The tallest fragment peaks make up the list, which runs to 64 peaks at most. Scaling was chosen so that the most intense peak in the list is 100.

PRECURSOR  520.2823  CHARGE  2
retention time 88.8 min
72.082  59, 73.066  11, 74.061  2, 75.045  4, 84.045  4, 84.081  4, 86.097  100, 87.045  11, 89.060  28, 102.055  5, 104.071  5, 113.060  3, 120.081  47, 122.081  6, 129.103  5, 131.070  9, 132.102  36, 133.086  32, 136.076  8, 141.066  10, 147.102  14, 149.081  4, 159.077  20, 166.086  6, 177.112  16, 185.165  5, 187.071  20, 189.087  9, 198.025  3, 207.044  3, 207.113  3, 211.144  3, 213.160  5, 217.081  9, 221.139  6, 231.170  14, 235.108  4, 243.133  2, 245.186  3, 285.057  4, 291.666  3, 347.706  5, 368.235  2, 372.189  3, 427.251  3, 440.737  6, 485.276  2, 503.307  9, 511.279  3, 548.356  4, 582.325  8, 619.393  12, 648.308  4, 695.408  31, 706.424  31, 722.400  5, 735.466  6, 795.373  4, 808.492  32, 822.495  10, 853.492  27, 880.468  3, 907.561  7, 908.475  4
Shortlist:
1. GEFSARFLL (99%)
Modified residues: none
Formula: C49H74N12O13
Share of listed intensity explained: 43%
Bonds covered: 7 of 8
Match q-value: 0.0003
Taxon: Homo sapiens
Order not fixed by the main ion series: G1-E2
Peak assignments:
84.045 imm(E-H2O)
86.097 imm(L/I)
102.055 imm(E)
120.081 imm(F)
132.102 y1
159.077 a2
187.071 b2
207.113 internal FS-CO
235.108 internal FS
245.186 y2
427.251 y7^2
511.279 precursor-H2O^2
548.356 y4
619.393 y5
648.308 b6
706.424 y6
795.373 b7
853.492 y7

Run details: The sample originates from Homo sapiens. Sample conditions: strain: HMy2.C1R transfected with HLA-B*40:02; material: B lymphoblastoid cells; extract: HLA class I-bound peptides (W6/32 immunoaffinity, acid elution). The samples were not digested with a protease. MS2 spectra: HCD, acquired on Q Exactive.